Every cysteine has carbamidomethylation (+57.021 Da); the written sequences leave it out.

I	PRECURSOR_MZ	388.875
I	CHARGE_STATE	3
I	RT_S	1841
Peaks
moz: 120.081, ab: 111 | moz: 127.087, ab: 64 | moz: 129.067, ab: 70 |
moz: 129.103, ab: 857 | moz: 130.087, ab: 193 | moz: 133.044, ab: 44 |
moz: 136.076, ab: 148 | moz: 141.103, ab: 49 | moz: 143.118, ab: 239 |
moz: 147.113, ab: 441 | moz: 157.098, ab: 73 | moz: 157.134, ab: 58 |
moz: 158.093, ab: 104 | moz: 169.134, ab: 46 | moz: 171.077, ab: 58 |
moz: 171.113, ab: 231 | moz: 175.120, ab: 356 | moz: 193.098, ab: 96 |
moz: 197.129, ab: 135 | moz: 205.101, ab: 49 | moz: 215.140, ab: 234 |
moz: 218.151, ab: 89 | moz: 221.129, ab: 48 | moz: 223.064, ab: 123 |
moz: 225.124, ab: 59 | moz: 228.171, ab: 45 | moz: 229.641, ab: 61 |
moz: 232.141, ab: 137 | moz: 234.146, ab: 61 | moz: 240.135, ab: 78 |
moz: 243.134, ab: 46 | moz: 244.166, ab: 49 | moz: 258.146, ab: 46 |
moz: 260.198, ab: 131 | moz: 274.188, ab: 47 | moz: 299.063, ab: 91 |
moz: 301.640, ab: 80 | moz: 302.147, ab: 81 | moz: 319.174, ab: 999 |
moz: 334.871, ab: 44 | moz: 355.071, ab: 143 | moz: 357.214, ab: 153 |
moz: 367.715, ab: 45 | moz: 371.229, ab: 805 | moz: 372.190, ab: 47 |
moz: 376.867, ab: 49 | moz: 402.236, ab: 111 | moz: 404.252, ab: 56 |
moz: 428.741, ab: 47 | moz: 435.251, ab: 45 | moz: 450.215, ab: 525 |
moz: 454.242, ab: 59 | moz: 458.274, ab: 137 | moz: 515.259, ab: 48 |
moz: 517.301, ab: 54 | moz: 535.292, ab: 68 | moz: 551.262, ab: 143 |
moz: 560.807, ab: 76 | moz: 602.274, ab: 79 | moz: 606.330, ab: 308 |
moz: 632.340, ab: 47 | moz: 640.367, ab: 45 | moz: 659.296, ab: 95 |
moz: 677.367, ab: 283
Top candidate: VKEIGSTMSGR
Match probability: 0.99
PTMs: none | Chemical formula: C47H85N15O17S | Explained intensity: 37% | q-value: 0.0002
Annotation: 158.093 (y1-NH3), 175.120 (y1), 228.171 (b2), 232.141 (y2), 240.135 (internal IGS-H2O), 258.146 (internal IGS), 302.147 (y3-NH3), 319.174 (y3), 357.214 (b3), 371.229 (internal KEI), 450.215 (y4), 551.262 (y5)

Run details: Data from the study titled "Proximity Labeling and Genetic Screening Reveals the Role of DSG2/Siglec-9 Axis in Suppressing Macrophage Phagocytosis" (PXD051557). Species: Homo sapiens. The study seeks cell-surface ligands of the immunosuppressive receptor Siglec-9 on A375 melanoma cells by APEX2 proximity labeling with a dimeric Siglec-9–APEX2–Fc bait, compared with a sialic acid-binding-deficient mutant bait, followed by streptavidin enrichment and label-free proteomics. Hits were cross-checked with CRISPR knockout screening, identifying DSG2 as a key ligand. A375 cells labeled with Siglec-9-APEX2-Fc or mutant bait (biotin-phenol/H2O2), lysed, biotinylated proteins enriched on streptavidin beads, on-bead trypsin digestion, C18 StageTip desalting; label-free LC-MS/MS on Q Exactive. Recorded for this sample: strain: A375 melanoma cell line; material: cells; extract: streptavidin enrichment of biotinylated proteins. Digestion was done with trypsin. Data were collected with HCD fragmentation on Q Exactive.